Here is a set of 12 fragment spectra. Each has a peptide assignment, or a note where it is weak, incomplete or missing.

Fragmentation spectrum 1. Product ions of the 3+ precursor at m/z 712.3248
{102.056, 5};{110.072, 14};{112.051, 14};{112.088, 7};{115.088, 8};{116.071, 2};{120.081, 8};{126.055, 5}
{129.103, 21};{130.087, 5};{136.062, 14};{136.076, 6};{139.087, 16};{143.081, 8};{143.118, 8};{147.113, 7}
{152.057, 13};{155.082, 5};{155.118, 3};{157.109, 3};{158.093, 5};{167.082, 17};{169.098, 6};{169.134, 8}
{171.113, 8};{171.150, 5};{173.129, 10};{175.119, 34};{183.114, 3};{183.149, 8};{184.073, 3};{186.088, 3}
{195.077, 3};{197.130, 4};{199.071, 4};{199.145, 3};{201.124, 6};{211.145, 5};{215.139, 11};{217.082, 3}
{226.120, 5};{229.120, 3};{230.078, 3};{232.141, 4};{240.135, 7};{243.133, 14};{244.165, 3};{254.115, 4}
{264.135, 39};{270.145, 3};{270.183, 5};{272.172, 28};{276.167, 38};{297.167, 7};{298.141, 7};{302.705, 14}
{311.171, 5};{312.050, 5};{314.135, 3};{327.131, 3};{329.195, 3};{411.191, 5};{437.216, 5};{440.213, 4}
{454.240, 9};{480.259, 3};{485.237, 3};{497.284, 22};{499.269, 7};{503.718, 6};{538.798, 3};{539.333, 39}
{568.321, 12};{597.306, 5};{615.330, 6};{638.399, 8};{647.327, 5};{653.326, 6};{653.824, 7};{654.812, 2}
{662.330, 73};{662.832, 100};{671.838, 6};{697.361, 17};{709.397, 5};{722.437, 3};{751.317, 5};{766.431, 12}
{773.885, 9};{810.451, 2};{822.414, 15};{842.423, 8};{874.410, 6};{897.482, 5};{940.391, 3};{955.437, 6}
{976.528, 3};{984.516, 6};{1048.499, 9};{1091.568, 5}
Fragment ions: 175.119 = y1, 497.284 = y5, 568.321 = y6, 697.361 = y7, 810.451 = y8, 897.482 = y9, 984.516 = y10, 157.109 = y1-H2O, 158.093 = y1-NH3, 480.259 = y5-NH3, 297.167 = b3-H3PO4, 751.317 = b7-H3PO4, 102.056 = immonium E, 112.088 = immonium R-NH3
Match: RAS(+79.97)SSS(+79.97)ITSISSIEAPGPAR selected as M+1 (15%); alternatively RAS(+79.97)SSSIT(+79.97)SISSIEAPGPAR selected as M+1 (15%); alternatively RAS(+79.97)SSSITS(+79.97)ISSIEAPGPAR selected as M+1 (10%); alternatively RAS(+79.97)SS(+79.97)SITSISSIEAPGPAR selected as M+1 (10%)

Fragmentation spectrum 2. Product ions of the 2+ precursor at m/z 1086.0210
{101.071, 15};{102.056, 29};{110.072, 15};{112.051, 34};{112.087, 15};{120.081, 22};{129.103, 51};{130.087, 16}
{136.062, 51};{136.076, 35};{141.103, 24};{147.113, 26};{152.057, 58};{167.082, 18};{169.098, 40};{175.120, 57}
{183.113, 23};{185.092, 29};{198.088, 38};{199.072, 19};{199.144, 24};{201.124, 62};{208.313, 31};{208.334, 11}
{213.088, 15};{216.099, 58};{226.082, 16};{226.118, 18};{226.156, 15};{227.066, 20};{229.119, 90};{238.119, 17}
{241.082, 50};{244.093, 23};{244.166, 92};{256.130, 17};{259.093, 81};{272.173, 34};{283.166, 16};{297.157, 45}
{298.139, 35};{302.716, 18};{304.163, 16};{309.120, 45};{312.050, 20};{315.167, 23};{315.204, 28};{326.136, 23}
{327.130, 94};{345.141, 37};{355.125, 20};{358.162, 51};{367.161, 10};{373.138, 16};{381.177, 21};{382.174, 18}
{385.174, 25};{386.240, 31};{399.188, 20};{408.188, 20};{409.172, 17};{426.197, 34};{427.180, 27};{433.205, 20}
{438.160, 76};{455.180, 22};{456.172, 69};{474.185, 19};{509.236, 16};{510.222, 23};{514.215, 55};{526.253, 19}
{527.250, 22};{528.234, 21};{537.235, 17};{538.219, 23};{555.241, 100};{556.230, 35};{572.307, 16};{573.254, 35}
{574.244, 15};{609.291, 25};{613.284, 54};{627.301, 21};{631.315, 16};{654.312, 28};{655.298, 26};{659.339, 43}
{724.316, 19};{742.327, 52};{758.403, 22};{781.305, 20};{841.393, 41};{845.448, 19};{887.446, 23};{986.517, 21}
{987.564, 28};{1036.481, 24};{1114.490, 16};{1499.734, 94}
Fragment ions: 147.113 = y1, 244.166 = y2, 315.204 = y3, 386.240 = y4, 572.307 = y6, 659.339 = y7, 758.403 = y8, 887.446 = y9, 986.517 = y10, 1499.734 = y15, 1036.481 = y20 2+, 229.119 = b2, 358.162 = b3, 573.254 = b5, 129.103 = y1-H2O, 130.087 = y1-NH3, 226.156 = y2-H2O, 455.180 = b4-NH3, 555.241 = b5-H2O, 556.230 = b5-NH3, 654.312 = b6-H2O, 655.298 = b6-NH3, 201.124 = a2, 238.119 = int. PAS-H2O, 256.130 = int. PAS, 297.157 = int. NTV-H2O, 315.167 = int. NTV, 327.130 = int. ENT-H2O, 345.141 = int. ENT, 355.125 = int. EEN-H2O, 373.138 = int. EEN, 385.174 = int. PASE, 474.185 = int. EENT, 514.215 = int. PASEE, 613.284 = int. PASEEV, 102.056 = immonium E
Match: VEENTVPASEEVEVSADAAPK (99%)
Chemical formula: C91H147N23O38
Source protein: 40S ribosomal protein S12 (NCU06432, Q7RV74)
Peptide ends: one end was not made by the enzyme

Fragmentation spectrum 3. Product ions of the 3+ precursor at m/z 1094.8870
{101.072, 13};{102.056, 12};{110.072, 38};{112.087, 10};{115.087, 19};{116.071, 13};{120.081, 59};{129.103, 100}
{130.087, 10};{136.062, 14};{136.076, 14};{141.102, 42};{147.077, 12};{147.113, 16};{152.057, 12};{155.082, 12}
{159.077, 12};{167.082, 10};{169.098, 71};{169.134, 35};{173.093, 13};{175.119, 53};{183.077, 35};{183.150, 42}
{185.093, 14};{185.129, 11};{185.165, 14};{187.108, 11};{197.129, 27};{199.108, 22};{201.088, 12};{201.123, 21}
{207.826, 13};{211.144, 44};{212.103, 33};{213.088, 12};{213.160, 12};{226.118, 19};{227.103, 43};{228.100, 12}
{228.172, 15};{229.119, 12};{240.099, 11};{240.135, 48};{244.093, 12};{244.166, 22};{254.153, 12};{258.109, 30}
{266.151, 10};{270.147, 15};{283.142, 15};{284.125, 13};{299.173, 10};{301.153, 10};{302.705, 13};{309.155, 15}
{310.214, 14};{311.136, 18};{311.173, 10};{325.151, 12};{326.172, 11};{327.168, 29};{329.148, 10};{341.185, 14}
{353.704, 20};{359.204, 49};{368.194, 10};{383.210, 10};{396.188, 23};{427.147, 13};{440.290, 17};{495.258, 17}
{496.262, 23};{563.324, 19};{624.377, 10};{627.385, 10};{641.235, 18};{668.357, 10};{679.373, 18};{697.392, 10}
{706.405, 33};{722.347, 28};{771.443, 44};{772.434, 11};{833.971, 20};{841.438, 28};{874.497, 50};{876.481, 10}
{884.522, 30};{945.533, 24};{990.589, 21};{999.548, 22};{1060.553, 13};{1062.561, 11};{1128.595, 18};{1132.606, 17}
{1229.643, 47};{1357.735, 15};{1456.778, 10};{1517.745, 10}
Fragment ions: 175.119 = y1, 627.385 = y5, 771.443 = y7, 884.522 = y8, 999.548 = y9, 1128.595 = y10, 1229.643 = y11, 1357.735 = y12, 679.373 = y12 2+, 833.971 = y15 2+, 697.392 = y6-NH3, 1517.745 = b15-H3PO4, 159.077 = a2, 102.056 = immonium E, 112.087 = immonium R-NH3
Match: ADLPEPES(+79.97)PKALATDPIVKTEDIGSPLLER selected as M+1 (80%); alternatively ADLPEPESPKALAT(+79.97)DPIVKTEDIGSPLLER selected as M+1 (10%)
Source protein: Ribonucleoside-diphosphate reductase large chain (rnr-1, Q9UW15)

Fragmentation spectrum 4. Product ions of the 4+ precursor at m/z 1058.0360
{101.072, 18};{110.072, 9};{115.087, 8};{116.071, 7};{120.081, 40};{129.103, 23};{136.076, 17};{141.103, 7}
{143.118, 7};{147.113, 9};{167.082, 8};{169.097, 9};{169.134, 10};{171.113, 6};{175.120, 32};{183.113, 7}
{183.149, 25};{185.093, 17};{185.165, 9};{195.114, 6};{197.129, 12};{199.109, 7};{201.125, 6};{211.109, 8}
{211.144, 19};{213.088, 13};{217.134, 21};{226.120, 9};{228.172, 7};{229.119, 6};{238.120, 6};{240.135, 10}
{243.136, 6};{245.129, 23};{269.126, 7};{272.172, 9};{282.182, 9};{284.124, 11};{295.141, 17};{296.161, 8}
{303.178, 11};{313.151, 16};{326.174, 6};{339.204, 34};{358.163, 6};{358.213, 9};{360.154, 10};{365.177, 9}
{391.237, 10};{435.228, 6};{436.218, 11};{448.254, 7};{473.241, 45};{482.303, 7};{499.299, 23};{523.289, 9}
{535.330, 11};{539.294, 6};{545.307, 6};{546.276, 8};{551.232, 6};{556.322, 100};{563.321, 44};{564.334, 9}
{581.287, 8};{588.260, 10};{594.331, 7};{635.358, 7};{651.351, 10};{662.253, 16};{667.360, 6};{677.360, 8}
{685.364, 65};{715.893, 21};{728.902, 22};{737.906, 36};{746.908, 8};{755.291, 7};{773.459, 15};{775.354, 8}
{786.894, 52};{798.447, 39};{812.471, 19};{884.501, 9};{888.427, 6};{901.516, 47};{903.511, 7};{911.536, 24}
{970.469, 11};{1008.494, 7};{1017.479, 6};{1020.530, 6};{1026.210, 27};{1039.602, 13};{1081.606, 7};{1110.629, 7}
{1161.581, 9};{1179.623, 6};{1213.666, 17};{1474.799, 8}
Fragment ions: 175.120 = y1, 303.178 = y2, 499.299 = y4, 556.322 = y5, 685.364 = y6, 798.447 = y7, 911.536 = y8, 1039.602 = y9, 1110.629 = y10, 786.894 = y14 2+, 563.321 = b5, 773.459 = b7, 901.516 = b8, 1213.666 = b11, 539.294 = y5-NH3, 667.360 = y6-H2O, 1474.799 = y14-H3PO4, 737.906 = y14-H3PO4 2+, 545.307 = b5-H2O, 143.118 = int. GL-CO, 167.082 = int. PS-H2O, 169.134 = int. PV-CO, 171.113 = int. GL, 183.149 = int. LP-CO, 185.093 = int. PS, 195.114 = int. PP, 197.129 = int. PV, 199.109 = int. PT, 201.125 = int. LD-CO, 211.144 = int. LP, 213.088 = int. DP, 217.134 = int. PF-CO, 226.120 = int. QP, 229.119 = int. LD, 243.136 = int. EL, 245.129 = int. PF, 282.182 = int. PIA, 284.124 = int. EGP, 295.141 = int. QPS-H2O, 296.161 = int. PPT, 313.151 = int. QPS, 326.174 = int. LDP, 339.204 = int. PLQ, 358.163 = int. LED, 358.213 = int. PFL, 360.154 = int. DPF, 435.228 = int. YTGL, 473.241 = int. DPFL, 523.289 = int. PLQPS, 651.351 = int. PLQPSQ, 662.253 = int. PPTS(+79.97)AQ, 101.072 = immonium Q, 120.081 = immonium F, 136.076 = immonium Y
Match: KYTGLPLQPSQPIATTELEDPFLDPPTS(+79.97)AQLIEGPVQR selected as M+2 (65%); alternatively KYTGLPLQPSQPIATTELEDPFLDPPT(+79.97)SAQLIEGPVQR selected as M+2 (25%)
Source protein: Myosin class II heavy chain (NCU09104, Q7SFP6)

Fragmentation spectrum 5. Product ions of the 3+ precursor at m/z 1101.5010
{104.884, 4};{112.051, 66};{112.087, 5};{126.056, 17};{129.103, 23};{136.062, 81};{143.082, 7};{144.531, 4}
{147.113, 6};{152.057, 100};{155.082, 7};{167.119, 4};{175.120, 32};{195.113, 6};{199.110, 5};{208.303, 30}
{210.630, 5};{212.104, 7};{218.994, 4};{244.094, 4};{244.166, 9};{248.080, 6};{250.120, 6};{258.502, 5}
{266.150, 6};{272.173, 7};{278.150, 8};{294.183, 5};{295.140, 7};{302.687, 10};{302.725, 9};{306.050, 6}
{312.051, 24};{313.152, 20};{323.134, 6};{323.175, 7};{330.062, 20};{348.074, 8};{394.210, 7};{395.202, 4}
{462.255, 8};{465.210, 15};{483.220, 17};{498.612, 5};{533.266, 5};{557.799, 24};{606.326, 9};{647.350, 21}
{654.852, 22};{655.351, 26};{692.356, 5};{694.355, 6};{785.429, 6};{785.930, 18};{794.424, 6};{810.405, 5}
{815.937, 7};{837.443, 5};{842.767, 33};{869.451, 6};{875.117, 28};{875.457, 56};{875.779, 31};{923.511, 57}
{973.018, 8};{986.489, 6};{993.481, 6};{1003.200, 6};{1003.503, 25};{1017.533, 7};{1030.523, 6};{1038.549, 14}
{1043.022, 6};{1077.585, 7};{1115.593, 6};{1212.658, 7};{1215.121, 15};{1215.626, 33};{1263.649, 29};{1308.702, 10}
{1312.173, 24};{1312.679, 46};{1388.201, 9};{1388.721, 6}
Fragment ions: 175.120 = y1, 647.350 = y6, 1017.533 = y10, 557.799 = y11 2+, 606.326 = y12 2+, 1308.702 = y13, 654.852 = y13 2+, 815.937 = y16 2+, 973.018 = y19 2+, 1038.549 = y20 2+, 1215.121 = y23 2+, 1263.649 = y24 2+, 1312.173 = y25 2+, 143.082 = b2, 212.104 = b3-H3PO4, 313.152 = b4-H3PO4, 112.087 = immonium R-NH3, 655.351 = y13 2+ isotope, 1215.626 = y23 2+ isotope, 1312.679 = y25 2+ isotope
Match: AAS(+79.97)TST(+79.97)PPPQQMSARPPQPPPPTTAVSASQR selected as M+1 (40%); alternatively AASTS(+79.97)T(+79.97)PPPQQMSARPPQPPPPTTAVSASQR selected as M+1 (20%); alternatively AAS(+79.97)TS(+79.97)TPPPQQMSARPPQPPPPTTAVSASQR selected as M+1 (15%); alternatively AAST(+79.97)ST(+79.97)PPPQQMSARPPQPPPPTTAVSASQR selected as M+1 (15%)
Source protein: SANT domain-containing protein (NCU10346, V5IN25)

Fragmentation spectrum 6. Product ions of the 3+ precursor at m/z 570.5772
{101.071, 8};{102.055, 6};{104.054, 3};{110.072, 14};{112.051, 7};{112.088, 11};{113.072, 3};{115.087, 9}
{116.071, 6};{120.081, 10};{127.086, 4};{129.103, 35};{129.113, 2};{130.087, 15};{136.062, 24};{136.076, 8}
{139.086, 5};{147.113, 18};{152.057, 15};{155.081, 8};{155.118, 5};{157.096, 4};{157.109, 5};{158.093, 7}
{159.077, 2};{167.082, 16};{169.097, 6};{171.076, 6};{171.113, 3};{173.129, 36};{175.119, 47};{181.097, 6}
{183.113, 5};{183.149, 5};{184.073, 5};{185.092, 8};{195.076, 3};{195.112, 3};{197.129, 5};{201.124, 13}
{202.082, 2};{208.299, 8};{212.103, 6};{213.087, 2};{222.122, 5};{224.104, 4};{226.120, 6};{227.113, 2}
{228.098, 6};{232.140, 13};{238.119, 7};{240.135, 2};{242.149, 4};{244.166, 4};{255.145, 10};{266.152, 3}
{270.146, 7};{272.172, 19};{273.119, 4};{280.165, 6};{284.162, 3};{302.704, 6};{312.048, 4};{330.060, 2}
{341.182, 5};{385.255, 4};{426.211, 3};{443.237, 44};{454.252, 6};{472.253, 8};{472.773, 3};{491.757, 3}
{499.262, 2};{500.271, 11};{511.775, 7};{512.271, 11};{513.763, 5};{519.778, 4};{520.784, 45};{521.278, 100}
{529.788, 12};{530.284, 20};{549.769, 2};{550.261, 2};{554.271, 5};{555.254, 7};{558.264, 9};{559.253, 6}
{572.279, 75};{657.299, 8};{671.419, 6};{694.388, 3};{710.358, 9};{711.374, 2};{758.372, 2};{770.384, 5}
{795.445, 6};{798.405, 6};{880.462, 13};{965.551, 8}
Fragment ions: 175.119 = y1, 232.140 = y2, 443.237 = y4, 222.122 = y4 2+, 558.264 = y5, 201.124 = b2, 157.109 = y1-H2O, 158.093 = y1-NH3, 426.211 = y4-NH3, 183.113 = b2-H2O, 270.146 = b3-H3PO4, 173.129 = a2, 112.088 = immonium R-NH3, 129.113 = immonium R
Match: TVS(+79.97)ITS(+79.97)TTTVDPNGR selected as M+1 (10%); alternatively TVSIT(+79.97)S(+79.97)TTTVDPNGR selected as M+1 (10%); alternatively TVS(+79.97)IT(+79.97)STTTVDPNGR selected as M+1 (5%); alternatively TVSIT(+79.97)STT(+79.97)TVDPNGR selected as M+1 (5%)

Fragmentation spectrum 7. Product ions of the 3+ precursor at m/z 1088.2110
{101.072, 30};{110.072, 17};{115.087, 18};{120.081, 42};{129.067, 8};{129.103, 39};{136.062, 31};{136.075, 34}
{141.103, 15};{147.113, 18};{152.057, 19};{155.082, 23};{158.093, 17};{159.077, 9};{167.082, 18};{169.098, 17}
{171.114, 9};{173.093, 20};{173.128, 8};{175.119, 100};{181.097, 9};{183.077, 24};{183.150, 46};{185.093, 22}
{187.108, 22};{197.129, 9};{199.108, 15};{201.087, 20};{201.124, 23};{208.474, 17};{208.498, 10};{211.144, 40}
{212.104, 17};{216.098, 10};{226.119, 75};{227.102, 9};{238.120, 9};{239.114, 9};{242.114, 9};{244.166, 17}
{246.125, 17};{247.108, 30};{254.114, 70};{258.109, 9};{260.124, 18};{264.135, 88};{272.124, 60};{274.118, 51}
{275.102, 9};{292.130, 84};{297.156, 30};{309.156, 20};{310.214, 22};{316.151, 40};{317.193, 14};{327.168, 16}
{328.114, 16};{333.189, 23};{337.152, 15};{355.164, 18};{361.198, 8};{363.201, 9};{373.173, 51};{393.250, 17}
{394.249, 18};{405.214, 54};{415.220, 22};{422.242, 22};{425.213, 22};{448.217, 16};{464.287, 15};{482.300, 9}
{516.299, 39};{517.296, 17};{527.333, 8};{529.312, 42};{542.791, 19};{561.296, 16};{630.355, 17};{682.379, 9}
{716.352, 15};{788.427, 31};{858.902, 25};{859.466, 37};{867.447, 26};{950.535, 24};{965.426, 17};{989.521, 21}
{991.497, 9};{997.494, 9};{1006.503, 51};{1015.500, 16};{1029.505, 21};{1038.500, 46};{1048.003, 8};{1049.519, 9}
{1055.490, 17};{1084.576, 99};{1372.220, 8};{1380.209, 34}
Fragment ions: 175.119 = y1, 529.312 = y5, 630.355 = y6, 788.427 = y8, 859.466 = y9, 1084.576 = y11, 542.791 = y11 2+, 292.130 = b2, 405.214 = b3, 158.093 = y1-NH3, 1380.209 = y27-H3PO4 2+, 274.118 = b2-H2O, 275.102 = b2-NH3, 101.072 = a1, 264.135 = a2, 242.114 = int. SAT-H2O, 260.124 = int. SAT, 297.156 = int. PQA, 309.156 = int. PPN, 327.168 = int. ATPG, 422.242 = int. IPPN, 425.213 = int. QPQA, 120.081 = immonium F, 136.075 = immonium Y
Match: QYIPPNLPRPS(+79.97)VSSFASQQPQASATPGTVR selected as M+1 (35%); alternatively QYIPPNLPRPSVS(+79.97)SFASQQPQASATPGTVR selected as M+1 (20%); alternatively QYIPPNLPRPSVSSFAS(+79.97)QQPQASATPGTVR selected as M+1 (20%); alternatively QYIPPNLPRPSVSS(+79.97)FASQQPQASATPGTVR selected as M+1 (10%)
Source protein: Uncharacterized protein (NCU04732, Q7S6H3)

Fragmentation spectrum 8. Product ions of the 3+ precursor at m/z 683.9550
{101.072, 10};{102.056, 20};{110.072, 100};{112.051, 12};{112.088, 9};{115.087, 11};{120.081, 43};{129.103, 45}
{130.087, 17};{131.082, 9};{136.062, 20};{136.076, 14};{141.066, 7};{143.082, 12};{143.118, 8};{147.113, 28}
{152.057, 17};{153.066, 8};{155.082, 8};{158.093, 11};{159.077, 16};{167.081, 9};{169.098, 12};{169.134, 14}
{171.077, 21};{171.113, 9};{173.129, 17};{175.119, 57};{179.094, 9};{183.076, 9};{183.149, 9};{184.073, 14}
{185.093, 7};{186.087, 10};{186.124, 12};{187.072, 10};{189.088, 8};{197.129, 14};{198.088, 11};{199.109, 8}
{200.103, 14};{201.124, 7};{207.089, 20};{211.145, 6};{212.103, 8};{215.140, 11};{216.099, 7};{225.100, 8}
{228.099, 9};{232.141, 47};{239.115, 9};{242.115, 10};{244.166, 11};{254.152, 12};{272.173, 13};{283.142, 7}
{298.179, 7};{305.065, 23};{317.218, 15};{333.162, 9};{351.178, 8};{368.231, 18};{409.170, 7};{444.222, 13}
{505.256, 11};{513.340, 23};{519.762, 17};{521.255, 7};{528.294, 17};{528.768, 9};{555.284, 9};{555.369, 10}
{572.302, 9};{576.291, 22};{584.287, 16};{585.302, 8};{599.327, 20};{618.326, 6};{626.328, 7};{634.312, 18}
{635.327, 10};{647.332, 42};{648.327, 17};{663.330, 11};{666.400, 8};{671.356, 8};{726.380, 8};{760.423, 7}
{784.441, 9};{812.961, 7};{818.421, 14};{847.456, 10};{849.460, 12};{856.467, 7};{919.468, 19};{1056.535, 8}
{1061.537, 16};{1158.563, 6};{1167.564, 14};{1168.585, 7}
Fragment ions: 175.119 = y1, 505.256 = y4, 576.291 = y5, 647.332 = y6, 760.423 = y7, 847.456 = y8, 305.065 = b2, 158.093 = y1-NH3, 207.089 = b2-H3PO4, 101.072 = immonium Q, 102.056 = immonium E, 110.072 = immonium H, 112.088 = immonium R-NH3, 120.081 = immonium F
Match: S(+79.97)HM(+15.99)AFENTSTSIAAAQMR selected as M+1 (50%); alternatively SHM(+15.99)AFENTS(+79.97)TSIAAAQMR selected as M+1 (10%); alternatively SHM(+15.99)AFENT(+79.97)STSIAAAQMR selected as M+1 (10%)

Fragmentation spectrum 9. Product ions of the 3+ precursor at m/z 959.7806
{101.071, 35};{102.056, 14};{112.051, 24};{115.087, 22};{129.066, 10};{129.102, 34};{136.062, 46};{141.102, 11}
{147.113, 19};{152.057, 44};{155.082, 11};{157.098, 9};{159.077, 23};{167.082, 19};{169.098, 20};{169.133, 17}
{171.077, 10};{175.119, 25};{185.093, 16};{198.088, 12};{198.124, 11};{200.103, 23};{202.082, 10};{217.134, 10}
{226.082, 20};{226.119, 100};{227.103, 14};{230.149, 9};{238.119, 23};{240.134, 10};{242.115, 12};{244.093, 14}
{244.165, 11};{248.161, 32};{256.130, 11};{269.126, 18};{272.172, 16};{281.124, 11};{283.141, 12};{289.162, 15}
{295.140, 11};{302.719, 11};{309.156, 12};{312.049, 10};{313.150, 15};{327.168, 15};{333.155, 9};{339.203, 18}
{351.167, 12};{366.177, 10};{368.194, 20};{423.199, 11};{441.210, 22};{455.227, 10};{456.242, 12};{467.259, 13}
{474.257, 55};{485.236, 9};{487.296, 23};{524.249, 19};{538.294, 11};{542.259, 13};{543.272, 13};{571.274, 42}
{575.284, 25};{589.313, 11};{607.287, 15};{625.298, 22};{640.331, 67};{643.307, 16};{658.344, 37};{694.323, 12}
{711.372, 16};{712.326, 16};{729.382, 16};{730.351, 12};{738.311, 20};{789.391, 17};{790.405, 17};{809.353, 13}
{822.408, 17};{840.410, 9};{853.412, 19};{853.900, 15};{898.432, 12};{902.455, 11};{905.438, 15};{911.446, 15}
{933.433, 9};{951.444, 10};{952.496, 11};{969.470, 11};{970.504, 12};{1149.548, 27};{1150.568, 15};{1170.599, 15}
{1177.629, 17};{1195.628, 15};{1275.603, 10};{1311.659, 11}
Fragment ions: 147.113 = y1, 248.161 = y2, 474.257 = y4, 738.311 = y6, 809.353 = y7, 1275.603 = y11, 159.077 = b2, 313.150 = b4, 441.210 = b5, 542.259 = b6, 643.307 = b7, 898.432 = b10, 969.470 = b11, 129.102 = y1-H2O, 230.149 = y2-H2O, 456.242 = y4-H2O, 543.272 = y5-H3PO4, 640.331 = y6-H3PO4, 711.372 = y7-H3PO4, 1177.629 = y11-H3PO4, 589.313 = y11-H3PO4 2+, 198.088 = b3-H2O, 295.140 = b4-H2O, 423.199 = b5-H2O, 524.249 = b6-H2O, 625.298 = b7-H2O, 712.326 = b8-H2O, 238.119 = int. SPA-H2O, 240.134 = int. PAA, 256.130 = int. SPA, 283.141 = int. GPQ, 309.156 = int. PQT-H2O, 327.168 = int. PQT, 339.203 = int. PQI, 368.194 = int. PAAQ, 455.227 = int. PAAQS, 101.071 = immonium Q, 102.056 = immonium E
Match: TGGPQTTSPAAQSTASASPQIQAPS(+79.97)PETK selected as M+1 (90%); alternatively TGGPQTTSPAAQSTASAS(+79.97)PQIQAPSPETK selected as M+1 (5%)
Chemical formula: C116H191N34O49P
Source protein: Mediator complex subunit 15 KIX domain-containing protein (NCU00124, U9W4U5)

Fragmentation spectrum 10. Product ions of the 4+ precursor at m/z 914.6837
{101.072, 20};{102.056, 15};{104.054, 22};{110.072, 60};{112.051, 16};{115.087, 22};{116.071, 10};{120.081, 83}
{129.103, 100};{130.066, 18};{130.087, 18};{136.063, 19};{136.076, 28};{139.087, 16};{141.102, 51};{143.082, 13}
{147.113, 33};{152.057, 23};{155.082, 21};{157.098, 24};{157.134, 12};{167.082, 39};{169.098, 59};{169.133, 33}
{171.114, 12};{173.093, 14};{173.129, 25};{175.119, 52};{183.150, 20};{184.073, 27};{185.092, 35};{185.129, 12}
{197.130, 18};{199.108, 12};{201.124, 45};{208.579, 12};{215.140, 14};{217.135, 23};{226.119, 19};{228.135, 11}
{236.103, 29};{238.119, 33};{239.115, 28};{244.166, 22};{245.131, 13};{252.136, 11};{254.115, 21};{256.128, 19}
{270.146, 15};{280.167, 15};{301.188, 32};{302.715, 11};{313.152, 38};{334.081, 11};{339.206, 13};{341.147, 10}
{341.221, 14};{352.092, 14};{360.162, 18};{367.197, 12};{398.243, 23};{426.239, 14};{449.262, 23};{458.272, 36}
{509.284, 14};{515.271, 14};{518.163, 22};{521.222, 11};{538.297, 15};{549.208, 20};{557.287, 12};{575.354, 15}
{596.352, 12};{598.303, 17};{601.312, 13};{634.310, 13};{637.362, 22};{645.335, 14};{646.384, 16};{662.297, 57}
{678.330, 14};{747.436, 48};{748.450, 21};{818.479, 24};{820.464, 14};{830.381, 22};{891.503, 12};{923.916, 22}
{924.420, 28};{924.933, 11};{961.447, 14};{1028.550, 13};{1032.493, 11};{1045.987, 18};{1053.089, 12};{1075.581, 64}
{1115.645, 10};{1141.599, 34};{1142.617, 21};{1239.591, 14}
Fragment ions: 175.119 = y1, 575.354 = y5, 646.384 = y6, 747.436 = y7, 818.479 = y8, 458.272 = y9 2+, 1115.645 = y11, 239.115 = b2, 549.208 = b4, 662.297 = b5, 830.381 = b7, 923.916 = b16 2+, 1045.987 = b18 2+, 449.262 = y9-H2O 2+, 598.303 = b5-CH4SO, 521.222 = a4, 252.136 = int. PAT-H2O, 270.146 = int. PAT, 334.081 = int. PSS(+79.97)-H2O, 341.147 = int. PEN, 352.092 = int. PSS(+79.97), 102.056 = immonium E, 104.054 = immonium M, 110.072 = immonium H, 120.081 = immonium F, 136.076 = immonium Y, 924.420 = b16 2+ isotope
Match: HTM(+15.99)YIPAMPVPDHPENPFPSS(+79.97)PSLPATASSIIR selected as M+2 (50%); alternatively HTM(+15.99)YIPAMPVPDHPENPFPS(+79.97)SPSLPATASSIIR selected as M+2 (35%)
Source protein: MHD domain-containing protein (NCU04427, Q7RZ47)

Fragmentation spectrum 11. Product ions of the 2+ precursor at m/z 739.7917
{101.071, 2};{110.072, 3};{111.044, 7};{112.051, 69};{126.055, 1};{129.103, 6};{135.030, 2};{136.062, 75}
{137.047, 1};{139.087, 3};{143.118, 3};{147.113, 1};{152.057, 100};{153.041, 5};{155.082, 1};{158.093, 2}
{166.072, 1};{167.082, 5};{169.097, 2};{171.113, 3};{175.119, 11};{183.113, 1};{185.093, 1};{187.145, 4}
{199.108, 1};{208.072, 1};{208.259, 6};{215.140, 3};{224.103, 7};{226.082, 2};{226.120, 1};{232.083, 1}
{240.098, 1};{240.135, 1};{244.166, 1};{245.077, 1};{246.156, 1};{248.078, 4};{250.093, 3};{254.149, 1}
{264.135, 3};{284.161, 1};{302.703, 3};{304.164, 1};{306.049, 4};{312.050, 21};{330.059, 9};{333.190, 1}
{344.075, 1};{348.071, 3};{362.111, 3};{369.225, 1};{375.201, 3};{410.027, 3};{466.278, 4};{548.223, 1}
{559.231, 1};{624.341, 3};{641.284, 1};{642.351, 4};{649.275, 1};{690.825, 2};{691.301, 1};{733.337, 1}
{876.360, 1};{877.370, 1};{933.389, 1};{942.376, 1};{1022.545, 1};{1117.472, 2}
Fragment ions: 175.119 = y1, 246.156 = y2, 375.201 = y3, 933.389 = y8, 1117.472 = y10, 362.111 = b3, 158.093 = y1-NH3, 264.135 = b3-H3PO4
Match: PPS(+79.97)PSDDNVDEAR (50%)

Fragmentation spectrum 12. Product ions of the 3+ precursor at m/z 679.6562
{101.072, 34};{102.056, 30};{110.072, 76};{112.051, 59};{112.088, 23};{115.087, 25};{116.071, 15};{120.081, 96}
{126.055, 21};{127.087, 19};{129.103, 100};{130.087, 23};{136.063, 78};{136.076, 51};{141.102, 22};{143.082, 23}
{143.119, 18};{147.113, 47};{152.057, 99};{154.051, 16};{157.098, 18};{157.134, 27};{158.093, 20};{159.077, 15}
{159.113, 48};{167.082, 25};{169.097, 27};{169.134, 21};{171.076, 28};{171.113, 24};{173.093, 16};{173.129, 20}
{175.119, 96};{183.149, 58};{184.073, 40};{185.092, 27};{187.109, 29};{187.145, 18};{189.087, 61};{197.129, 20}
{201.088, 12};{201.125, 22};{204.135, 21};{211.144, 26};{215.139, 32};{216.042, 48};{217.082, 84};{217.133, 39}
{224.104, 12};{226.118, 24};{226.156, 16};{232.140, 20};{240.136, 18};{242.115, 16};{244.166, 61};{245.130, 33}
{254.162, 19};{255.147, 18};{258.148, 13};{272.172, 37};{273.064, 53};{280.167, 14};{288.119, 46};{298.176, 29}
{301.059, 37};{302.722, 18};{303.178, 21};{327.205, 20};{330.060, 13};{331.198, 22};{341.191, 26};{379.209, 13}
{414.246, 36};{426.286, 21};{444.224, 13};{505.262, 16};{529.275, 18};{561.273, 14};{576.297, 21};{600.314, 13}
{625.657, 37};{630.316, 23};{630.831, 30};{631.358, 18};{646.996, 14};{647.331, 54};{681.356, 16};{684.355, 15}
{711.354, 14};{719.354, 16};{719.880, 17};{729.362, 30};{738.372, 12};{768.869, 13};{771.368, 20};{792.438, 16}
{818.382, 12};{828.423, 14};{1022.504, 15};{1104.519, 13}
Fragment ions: none made
Match: not identified

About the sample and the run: The sample originates from Neurospora crassa. Protease: trypsin. Source instrument: Q Exactive.